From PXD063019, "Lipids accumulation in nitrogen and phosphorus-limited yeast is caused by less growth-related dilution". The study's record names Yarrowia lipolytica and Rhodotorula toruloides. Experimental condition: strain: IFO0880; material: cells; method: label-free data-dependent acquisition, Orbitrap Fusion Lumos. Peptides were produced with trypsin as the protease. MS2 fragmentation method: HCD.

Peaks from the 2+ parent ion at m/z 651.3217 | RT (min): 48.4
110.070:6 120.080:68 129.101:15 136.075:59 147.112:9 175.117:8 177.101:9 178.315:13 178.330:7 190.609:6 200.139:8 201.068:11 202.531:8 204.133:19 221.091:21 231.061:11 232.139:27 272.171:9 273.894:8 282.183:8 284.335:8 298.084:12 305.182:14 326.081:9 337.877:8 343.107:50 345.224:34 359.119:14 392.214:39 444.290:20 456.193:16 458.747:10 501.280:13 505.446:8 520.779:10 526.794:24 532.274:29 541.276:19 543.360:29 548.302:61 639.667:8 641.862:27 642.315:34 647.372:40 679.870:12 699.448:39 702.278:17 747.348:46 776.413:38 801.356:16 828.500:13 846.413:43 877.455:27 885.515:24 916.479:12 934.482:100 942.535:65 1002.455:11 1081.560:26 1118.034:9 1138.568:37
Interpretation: YGFGTEVGVSTGK (0.99)
Modified residues: none
Molecular formula: C58H88N14O20
Share of listed intensity explained: 48%
Bond coverage: 11 of 12
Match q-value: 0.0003
Observed mass: 1300.629 Da
Explained peaks: 120.080 is immonium F, 129.101 is y1-H2O+, 136.075 is immonium Y, 147.112 is y1+, 204.133 is y2+, 221.091 is b2+, 305.182 is y3+, 392.214 is y4+, 458.747 is y10-H2O++, 532.274 is y11-H2O++, 541.276 is y11++, 548.302 is y6+, 642.315 is p-H2O++, 647.372 is y7+, 776.413 is y8+, 877.455 is y9+, 916.479 is y10-H2O+, 934.482 is y10+, 1081.560 is y11+, 1138.568 is y12+